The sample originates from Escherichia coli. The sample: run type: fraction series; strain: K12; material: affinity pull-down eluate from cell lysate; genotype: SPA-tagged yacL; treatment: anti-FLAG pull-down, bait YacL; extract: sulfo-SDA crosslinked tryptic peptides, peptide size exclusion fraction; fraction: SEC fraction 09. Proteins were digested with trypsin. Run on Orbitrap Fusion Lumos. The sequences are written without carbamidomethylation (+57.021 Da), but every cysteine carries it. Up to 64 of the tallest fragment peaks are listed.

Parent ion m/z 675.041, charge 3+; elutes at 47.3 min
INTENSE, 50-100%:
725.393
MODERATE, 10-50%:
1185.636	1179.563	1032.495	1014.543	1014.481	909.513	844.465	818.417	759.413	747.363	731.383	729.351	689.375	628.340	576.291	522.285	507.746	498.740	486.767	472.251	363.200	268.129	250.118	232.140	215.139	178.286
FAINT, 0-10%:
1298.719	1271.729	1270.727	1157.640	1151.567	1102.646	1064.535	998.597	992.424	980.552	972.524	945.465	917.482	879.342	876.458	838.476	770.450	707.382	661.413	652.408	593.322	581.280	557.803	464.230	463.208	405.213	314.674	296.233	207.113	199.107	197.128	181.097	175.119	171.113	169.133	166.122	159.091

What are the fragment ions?
171.113 int PT-CO | 175.119 y1 | 181.097 int PT-H2O | 199.107 int PT | 232.140 y2 | 314.674 y6 2+ | 363.200 y7 2+ | 486.767 b9 2+ | 522.285 b10 2+ | 557.803 b11 2+ | 593.322 b12 2+ | 628.340 y6 | 707.382 y7-H2O | 725.393 y7 | 731.383 b7 | 838.476 y8 | 844.465 b8 | 909.513 y9 | 972.524 b9 | 980.552 y10 | 1157.640 a12 | 1185.636 b12 | 1270.727 a13 | 1271.729 a13 M+1 | 1298.719 b13

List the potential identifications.
GFTRPTAIQAAAIPPALDGR
How sure: 99%
Other candidates: -

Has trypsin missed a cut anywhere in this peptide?
Missed sites: 0.

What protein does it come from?
ATP-dependent RNA helicase SrmB (srmB, P21507), residues 23 to 42.